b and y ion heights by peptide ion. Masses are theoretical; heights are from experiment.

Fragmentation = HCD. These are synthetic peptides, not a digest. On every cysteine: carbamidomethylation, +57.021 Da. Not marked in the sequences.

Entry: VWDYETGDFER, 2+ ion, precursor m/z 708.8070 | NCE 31
175.119 | 9% "y(1)+"
286.155 | 24% "b(2)+"
304.162 | 2% "y(2)+"
401.182 | 22% "b(3)+"
451.230 | 20% "y(3)+"
564.245 | 1% "b(4)+"
566.257 | 3% "y(4)+"
623.278 | 17% "y(5)+"
693.288 | 1% "b(5)+"
724.326 | 38% "y(6)+"
794.336 | 1% "b(6)+"
853.369 | 31% "y(7)+"
1016.432 | 50% "y(8)+"
1113.452 | 5% "b(9)+"
1131.459 | 100% "y(9)+"
1317.538 | 9% "y(10)+"

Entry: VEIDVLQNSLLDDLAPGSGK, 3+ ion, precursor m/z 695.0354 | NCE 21
223.124 | 11% "y(5)++"
229.118 | 62% "b(2)+"
342.202 | 8% "b(3)+"
445.241 | 100% "y(5)+"
457.229 | 14% "b(4)+"
486.753 | 8% "y(10)++"
516.278 | 33% "y(6)+"
556.298 | 42% "b(5)+"
629.362 | 7% "y(7)+"
643.833 | 6% "y(13)++"
669.382 | 20% "b(6)+"
707.862 | 13% "y(14)++"
744.389 | 14% "y(8)+"
764.404 | 19% "y(15)++"
797.440 | 13% "b(7)+"
859.416 | 50% "y(9)+"
871.452 | 18% "y(17)++"
927.994 | 58% "y(18)++"
972.500 | 39% "y(10)+"
992.515 | 10% "y(19)++"
998.515 | 15% "b(9)+"
1085.584 | 13% "y(11)+"
1111.599 | 26% "b(10)+"
1339.710 | 5% "b(12)+"
1454.737 | 18% "b(13)+"

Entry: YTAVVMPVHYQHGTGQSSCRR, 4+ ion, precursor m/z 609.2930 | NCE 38
175.119 | 50% "y(1)+"
246.129 | 4% "y(3)++"
265.118 | 21% "b(2)+"
336.155 | 12% "b(3)+"
435.224 | 6% "b(4)+"
479.553 | 3% "y(12)+++"
504.736 | 12% "y(9)++"
525.239 | 61% "y(13)+++"
558.262 | 8% "y(14)+++"
573.265 | 20% "y(10)++"
590.613 | 50% "y(15)+++"
590.619 | 50% "b(16)+++"
634.293 | 26% "y(16)+++"
637.294 | 26% "y(11)++"
665.315 | 6% "y(5)+"
713.850 | 4% "b(12)++"
718.826 | 58% "y(12)++"
787.355 | 43% "y(13)++"
792.885 | 5% "b(14)++"
821.396 | 8% "b(15)++"
836.890 | 16% "y(14)++"
885.416 | 100% "y(15)++"
885.425 | 100% "b(16)++"
950.936 | 35% "y(16)++"
951.443 | 35% "y(8)+"
1000.471 | 19% "y(17)++"

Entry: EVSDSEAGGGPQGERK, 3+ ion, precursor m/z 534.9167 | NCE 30
147.113 | 2% "y(1)+"
229.118 | 8% "b(2)+"
303.214 | 5% "y(2)+"
357.698 | 4% "y(6)++"
386.209 | 4% "y(7)++"
414.720 | 7% "y(8)++"
432.257 | 1% "y(3)+"
443.230 | 28% "y(9)++"
478.749 | 51% "y(10)++"
489.278 | 9% "y(4)+"
543.270 | 20% "y(11)++"
586.786 | 65% "y(12)++"
617.337 | 1% "y(5)+"
644.300 | 35% "y(13)++"
687.816 | 100% "y(14)++"
714.389 | 8% "y(6)+"
737.350 | 3% "y(15)++"
771.411 | 5% "y(7)+"
828.432 | 5% "y(8)+"
885.454 | 15% "y(9)+"
956.491 | 9% "y(10)+"
1085.533 | 1% "y(11)+"

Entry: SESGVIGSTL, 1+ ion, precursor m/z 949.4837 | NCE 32
132.102 | 2% "y(1)+"
217.082 | 27% "b(2)+"
233.150 | 14% "y(2)+"
304.114 | 15% "b(3)+"
320.182 | 7% "y(3)+"
361.135 | 49% "b(4)+"
377.203 | 6% "y(4)+"
460.204 | 100% "b(5)+"
490.287 | 40% "y(5)+"
573.288 | 20% "b(6)+"
630.309 | 7% "b(7)+"
717.341 | 5% "b(8)+"
818.389 | 4% "b(9)+"

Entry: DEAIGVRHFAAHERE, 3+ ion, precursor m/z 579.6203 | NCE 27
148.060 | 14% "y(1)+"
245.077 | 48% "b(2)+"
285.635 | 3% "y(4)++"
304.162 | 3% "y(2)+"
316.114 | 39% "b(3)+"
321.154 | 2% "y(5)++"
356.672 | 1% "y(6)++"
371.198 | 1% "b(7)++"
429.198 | 4% "b(4)+"
430.206 | 7% "y(7)++"
433.204 | 2% "y(3)+"
439.728 | 4% "b(8)++"
486.219 | 1% "b(5)+"
498.736 | 2% "y(8)++"
513.262 | 7% "b(9)++"
548.780 | 8% "b(10)++"
570.263 | 13% "y(4)+"
576.786 | 7% "y(9)++"
584.299 | 4% "b(11)++"
626.321 | 10% "y(10)++"
641.300 | 9% "y(5)+"
652.828 | 1% "b(12)++"
654.831 | 100% "y(11)++"
711.373 | 54% "y(12)++"
712.337 | 14% "y(6)+"
717.350 | 2% "b(13)++"
741.389 | 2% "b(7)+"
746.892 | 71% "y(13)++"
795.400 | 9% "b(14)++"
811.413 | 2% "y(14)++"
859.406 | 2% "y(7)+"
878.448 | 6% "b(8)+"
996.465 | 1% "y(8)+"

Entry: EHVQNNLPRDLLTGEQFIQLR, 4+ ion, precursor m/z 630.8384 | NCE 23
175.119 | 11% "y(1)+"
265.176 | 11% "y(4)++"
267.109 | 3% "b(2)+"
288.203 | 12% "y(2)+"
338.711 | 10% "y(5)++"
366.177 | 3% "b(3)+"
402.740 | 14% "y(6)++"
416.262 | 48% "y(3)+"
529.346 | 72% "y(4)+"
572.960 | 16% "b(15)+++"
615.646 | 16% "b(16)+++"
658.839 | 22% "b(11)++"
664.669 | 9% "b(17)+++"
676.414 | 100% "y(5)+"
715.381 | 65% "b(12)++"
722.322 | 3% "b(6)+"
765.905 | 42% "b(13)++"
794.416 | 50% "b(14)++"
804.473 | 29% "y(6)+"
858.937 | 71% "b(15)++"
922.966 | 65% "b(16)++"
990.537 | 4% "y(8)+"
996.500 | 20% "b(17)++"

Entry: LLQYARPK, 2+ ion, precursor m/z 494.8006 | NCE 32
147.113 | 2% "y(1)+"
227.175 | 20% "b(2)+"
236.156 | 1% "y(4)++"
244.166 | 8% "y(2)+"
317.687 | 1% "y(5)++"
355.234 | 8% "b(3)+"
381.716 | 13% "y(6)++"
400.267 | 6% "y(3)+"
438.259 | 16% "y(7)++"
471.304 | 24% "y(4)+"
518.297 | 1% "b(4)+"
589.334 | 1% "b(5)+"
634.367 | 76% "y(5)+"
762.426 | 100% "y(6)+"
875.510 | 13% "y(7)+"

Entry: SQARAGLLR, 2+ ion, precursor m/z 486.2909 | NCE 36
175.119 | 100% "y(1)+"
216.098 | 48% "b(2)+"
287.135 | 7% "b(3)+"
288.203 | 7% "y(2)+"
343.227 | 3% "y(6)++"
378.746 | 6% "y(7)++"
401.287 | 2% "y(3)+"
442.775 | 2% "y(8)++"
443.236 | 11% "b(4)+"
458.309 | 27% "y(4)+"
529.346 | 50% "y(5)+"
571.295 | 17% "b(6)+"
684.379 | 61% "b(7)+"
797.463 | 24% "b(8)+"

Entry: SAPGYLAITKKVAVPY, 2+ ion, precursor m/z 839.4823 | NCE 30
159.076 | 2% "b(2)+"
182.081 | 1% "y(1)+"
256.129 | 1% "b(3)+"
279.134 | 100% "y(2)+"
313.151 | 2% "b(4)+"
378.202 | 4% "y(3)+"
476.214 | 3% "b(5)+"
589.298 | 2% "b(6)+"
601.879 | 1% "y(11)++"
650.885 | 1% "b(13)++"
660.335 | 3% "b(7)+"
676.403 | 1% "y(6)+"
683.411 | 1% "y(12)++"
700.419 | 7% "b(14)++"
711.921 | 1% "y(13)++"
760.448 | 25% "y(14)++"
773.419 | 2% "b(8)+"
795.966 | 1% "y(15)++"
804.498 | 1% "y(7)+"
874.467 | 1% "b(9)+"
905.545 | 3% "y(8)+"
1002.562 | 1% "b(10)+"
1018.630 | 2% "y(9)+"
1089.667 | 3% "y(10)+"
1202.751 | 2% "y(11)+"
1229.725 | 2% "b(12)+"
1300.762 | 4% "b(13)+"
1399.831 | 21% "b(14)+"